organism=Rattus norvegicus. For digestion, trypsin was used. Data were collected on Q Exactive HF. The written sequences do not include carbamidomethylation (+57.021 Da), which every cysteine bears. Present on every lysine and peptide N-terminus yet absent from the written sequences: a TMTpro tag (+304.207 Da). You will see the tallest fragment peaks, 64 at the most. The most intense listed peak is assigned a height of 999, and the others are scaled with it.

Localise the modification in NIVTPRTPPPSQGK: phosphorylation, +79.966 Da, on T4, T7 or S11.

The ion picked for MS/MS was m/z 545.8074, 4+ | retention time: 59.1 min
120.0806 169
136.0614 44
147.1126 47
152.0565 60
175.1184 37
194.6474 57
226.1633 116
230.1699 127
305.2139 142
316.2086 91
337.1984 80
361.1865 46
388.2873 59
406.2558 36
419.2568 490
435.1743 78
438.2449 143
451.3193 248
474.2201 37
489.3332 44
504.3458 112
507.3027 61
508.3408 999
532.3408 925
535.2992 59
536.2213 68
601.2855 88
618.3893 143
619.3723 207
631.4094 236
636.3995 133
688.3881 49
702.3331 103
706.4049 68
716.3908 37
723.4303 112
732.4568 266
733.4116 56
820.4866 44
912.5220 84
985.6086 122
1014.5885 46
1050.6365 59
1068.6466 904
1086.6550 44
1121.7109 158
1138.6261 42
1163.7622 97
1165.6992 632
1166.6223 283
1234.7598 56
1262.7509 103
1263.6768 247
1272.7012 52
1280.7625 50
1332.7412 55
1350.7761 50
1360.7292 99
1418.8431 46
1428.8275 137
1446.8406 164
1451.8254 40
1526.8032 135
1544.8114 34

Putting the modification on T7 matches b4 at 732.4568 and b6 at 985.6086; putting it on T4 does not. The observation of y4 at 723.4303, b7 at 1166.6223 and b8 at 1263.6768 is consistent with T7 and inconsistent with S11. With the modification at T7, the peptide reads NIVTPRT[Phospho]PPPSQGK.

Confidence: 98%
Fragment matches: {"226.1633": "y1++", "305.2139": "intact tag", "419.2568": "b1", "435.1743": "int PRT[Phospho]", "451.3193": "y1", "504.3458": "a2", "508.3408": "y2", "532.3408": "b2", "536.2213": "int TPRT[Phospho]", "618.3893": "y3-H2O", "619.3723": "y3-NH3", "631.4094": "b3", "636.3995": "y3", "706.4049": "y4-NH3", "723.4303": "y4", "732.4568": "b4", "820.4866": "y5", "985.6086": "b6", "1014.5885": "y7", "1068.6466": "b7-H3PO4", "1138.6261": "a7", "1165.6992": "b8-H3PO4", "1166.6223": "b7", "1262.7509": "b9-H3PO4", "1263.6768": "b8", "1332.7412": "a9", "1350.7761": "y10-H3PO4", "1360.7292": "b9", "1446.8406": "b11-H3PO4", "1451.8254": "y11-H3PO4", "1526.8032": "b11-H2O", "1544.8114": "b11"}